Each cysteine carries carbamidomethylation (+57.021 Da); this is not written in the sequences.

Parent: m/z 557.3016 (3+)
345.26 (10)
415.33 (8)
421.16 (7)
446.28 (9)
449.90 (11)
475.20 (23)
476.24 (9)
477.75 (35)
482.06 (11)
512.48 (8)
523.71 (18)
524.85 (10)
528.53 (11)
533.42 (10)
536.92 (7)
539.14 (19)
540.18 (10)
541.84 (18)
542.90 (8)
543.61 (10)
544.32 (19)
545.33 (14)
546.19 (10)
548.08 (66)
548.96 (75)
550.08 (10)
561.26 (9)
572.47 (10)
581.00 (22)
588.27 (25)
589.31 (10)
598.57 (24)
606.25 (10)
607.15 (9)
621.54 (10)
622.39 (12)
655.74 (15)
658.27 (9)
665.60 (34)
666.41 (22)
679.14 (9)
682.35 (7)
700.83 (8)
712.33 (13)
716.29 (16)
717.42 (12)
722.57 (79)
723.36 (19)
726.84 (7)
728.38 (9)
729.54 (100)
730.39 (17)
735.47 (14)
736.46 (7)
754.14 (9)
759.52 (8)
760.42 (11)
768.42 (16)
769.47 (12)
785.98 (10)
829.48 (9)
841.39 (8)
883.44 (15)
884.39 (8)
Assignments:
y4	475.20
y5 +I	588.27
y6 +Q	716.29
y7 +L	829.48
y7 2+	415.33
y9 2+ +IL	528.53
y13 2+	735.47
b7	728.38
b8 +L	841.39
b8 2+	421.16
b9 2+ +L	477.75
b10 2+ +Q	541.84
b11 2+ +I	598.57
y4 iso1	476.24
y5 iso1	589.31
Likeliest peptide: TVDNANILLQIDNAR (90%)
Mods: none | Molecular formula: C70H120N22O25 | Calculated monoisotopic mass: 1668.8795 Da | Mass error: +2.1 ppm | Backbone bonds with an ion: 7 of 14 | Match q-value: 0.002 | Termini: one end was not made by the enzyme | Order not shown by the fragments: T1-V2, D3-N6, D12-R15

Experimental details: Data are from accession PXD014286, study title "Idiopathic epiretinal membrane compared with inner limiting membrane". Sample source (organism): Homo sapiens. Recorded for this sample: material: epiretinal membrane; clinical group: idiopathic epiretinal membrane. The digest was prepared with trypsin. The spectra come from Orbitrap Fusion, and fragmentation was by CID. MS2 resolution: low (0.5 m/z tolerance).